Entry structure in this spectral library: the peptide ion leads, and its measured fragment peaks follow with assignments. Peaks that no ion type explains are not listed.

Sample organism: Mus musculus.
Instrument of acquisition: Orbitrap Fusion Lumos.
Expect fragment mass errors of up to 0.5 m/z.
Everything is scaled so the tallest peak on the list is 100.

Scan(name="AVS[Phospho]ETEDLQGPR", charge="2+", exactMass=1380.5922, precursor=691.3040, m_z=[143.1, 171.1, 175.1, 240.1, 254.0, 310.1, 312.1, 329.1, 369.2, 439.2, 457.1, 557.2, 570.3, 642.0, 685.2, 686.2, 814.3, 815.4, 915.4, 916.3, 1026.5, 1113.4], ab=[98, 32, 38, 39, 22, 27, 24, 62, 25, 31, 33, 30, 69, 71, 49, 21, 65, 33, 100, 37, 20, 56], label=["a2", "b2", "y1", "b3-H3PO4", "y2-H2O", "a3", "y3-NH3", "y3", "b4-H3PO4", "y4-H2O", "y4", "y10-H3PO4++", "y5", "p-H3PO4++", "y6", "y6 isotope", "y7", "y7 isotope", "y8", "y8 isotope", "y9-H2O", "y10-H3PO4"])
Estimated confidence: 99%

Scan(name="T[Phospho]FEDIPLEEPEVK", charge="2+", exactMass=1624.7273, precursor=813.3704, m_z=[229.1, 231.0, 246.1, 329.0, 360.2, 361.2, 470.7, 472.2, 473.2, 475.1, 476.1, 573.1, 584.2, 601.2, 730.3, 940.4, 941.4, 1053.5], ab=[15, 37, 26, 11, 55, 9, 16, 100, 15, 66, 13, 10, 10, 20, 22, 91, 36, 10], label=["y2-NH3", "b2-H3PO4", "y2", "b2", "b3-H3PO4", "b3-H3PO4 isotope", "y8++", "y4", "y4 isotope", "b4-H3PO4", "b4-H3PO4 isotope", "b4", "y5-NH3", "y5", "y6", "y8", "y8 isotope", "y9"])
Estimated confidence: 99%

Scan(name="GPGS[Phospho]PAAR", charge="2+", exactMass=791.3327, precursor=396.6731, m_z=[127.1, 155.0, 175.2, 184.0, 207.8, 246.3, 281.0, 317.1, 378.1, 414.2, 415.0, 483.2, 484.1, 540.3, 541.3], ab=[58, 29, 34, 9, 36, 10, 14, 17, 14, 66, 15, 21, 7, 100, 34], label=["a2", "b2", "y1", "a3", "y4++", "y2", "b4-H3PO4", "y3", "b5-H3PO4", "y4", "y4 isotope", "y5-H3PO4", "y5-H3PO4 isotope", "y6-H3PO4", "y6-H3PO4 isotope"])
Estimated confidence: 99%